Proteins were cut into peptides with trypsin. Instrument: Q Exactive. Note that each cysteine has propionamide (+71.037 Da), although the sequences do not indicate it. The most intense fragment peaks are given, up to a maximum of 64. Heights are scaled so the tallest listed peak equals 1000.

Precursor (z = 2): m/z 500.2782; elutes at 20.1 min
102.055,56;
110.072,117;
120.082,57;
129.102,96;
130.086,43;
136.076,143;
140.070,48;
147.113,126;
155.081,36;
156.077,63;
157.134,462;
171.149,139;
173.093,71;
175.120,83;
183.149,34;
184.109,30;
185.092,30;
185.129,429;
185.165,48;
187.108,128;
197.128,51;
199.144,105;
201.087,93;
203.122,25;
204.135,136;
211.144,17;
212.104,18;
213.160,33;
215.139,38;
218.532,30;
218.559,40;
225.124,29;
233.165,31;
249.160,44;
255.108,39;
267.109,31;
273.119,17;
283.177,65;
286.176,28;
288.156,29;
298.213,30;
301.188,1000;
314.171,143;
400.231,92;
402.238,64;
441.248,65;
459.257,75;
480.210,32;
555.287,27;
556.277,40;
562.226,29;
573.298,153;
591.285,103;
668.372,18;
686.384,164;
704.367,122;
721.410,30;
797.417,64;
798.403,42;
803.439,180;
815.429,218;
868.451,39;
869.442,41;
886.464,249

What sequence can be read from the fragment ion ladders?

Precursor record: m/z 500.2782 | charge 2+ | neutral mass 998.542 Da.

For the y series, read from the C-terminus and start from water plus a proton (19.018):
y1 147.113: +128.095 = K
y2 204.135: +57.022 = G
y3 301.188: +97.053 = P
y4 402.238: +101.050 = T
y5 459.257: +57.019 = G
y6 573.298: +114.041 = N
y7 686.384: +113.086 = L/I
y8 815.429: +129.045 = E
y9 886.464: +71.035 = A
Difference between MH+ and the last y ion: 113.09 = L/I

Start at 1.007 (a proton) and follow the b series from the N-terminus:
b2 185.129: +184.122 = possibly A + L/I
b3 314.171: +129.042 = E

We match the spectrum to IAELNGTPGK, calculated mass 998.540 Da. Telling L from I takes more than these masses.

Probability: 99%
Marked peaks: 102.06 -> imm(E), 129.10 -> y1-H2O, 130.09 -> y1-NH3, 147.11 -> y1, 155.08 -> int. PG, 157.13 -> a2, 173.09 -> int. AE-CO, 185.13 -> b2, 187.11 -> y2-NH3, 201.09 -> int. AE, 204.14 -> y2, 255.11 -> int. NGT-H2O, 273.12 -> int. NGT, 283.18 -> y3-H2O, 286.18 -> a3, 301.19 -> y3, 314.17 -> b3, 402.24 -> y4, 441.25 -> y5-H2O, 459.26 -> y5, 555.29 -> y6-H2O, 556.28 -> y6-NH3, 573.30 -> y6, 668.37 -> y7-H2O, 686.38 -> y7, 797.42 -> y8-H2O, 798.40 -> y8-NH3, 815.43 -> y8, 868.45 -> y9-H2O, 869.44 -> y9-NH3, 886.46 -> y9